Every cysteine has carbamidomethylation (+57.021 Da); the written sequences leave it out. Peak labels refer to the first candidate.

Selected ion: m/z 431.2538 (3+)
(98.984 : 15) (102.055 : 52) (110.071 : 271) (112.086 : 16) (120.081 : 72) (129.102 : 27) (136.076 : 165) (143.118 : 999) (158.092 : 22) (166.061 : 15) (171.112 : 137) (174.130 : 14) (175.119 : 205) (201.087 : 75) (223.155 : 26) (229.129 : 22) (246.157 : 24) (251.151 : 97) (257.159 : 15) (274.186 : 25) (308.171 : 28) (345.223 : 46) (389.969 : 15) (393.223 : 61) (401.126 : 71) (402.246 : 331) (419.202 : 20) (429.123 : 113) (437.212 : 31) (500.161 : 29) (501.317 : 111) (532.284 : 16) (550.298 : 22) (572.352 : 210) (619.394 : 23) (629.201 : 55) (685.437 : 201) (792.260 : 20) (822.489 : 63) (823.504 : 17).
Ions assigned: 143.118 = a2; 402.246 = y4; 110.071 = imm(H); 572.352 = y6; 175.119 = y1; 685.437 = y7; 171.112 = b2; 501.317 = y5; 251.151 = int(HL); 201.087 = int(EA); 822.489 = y8; 102.055 = imm(E); 345.223 = y3; 437.212 = int(EAVH); 308.171 = int(AVH); 223.155 = int(HL-CO); 246.157 = y2; 229.129 = y2-NH3; 158.092 = y1-NH3; 112.086 = imm(R-NH3)
Best hit: GIEAVHLAVGVAR
Est. probability: 99%
Other contenders: none
Monoisotopic mass: 1290.7408 Da
Mass error: -1.0 ppm
Explained intensity: 79%
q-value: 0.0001
Order not shown by the fragments: G1-I2, E3-V5

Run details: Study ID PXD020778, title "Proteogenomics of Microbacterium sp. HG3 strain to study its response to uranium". Sample origin: Microbacterium sp. Digest: trypsin. Instrument: Q Exactive HF.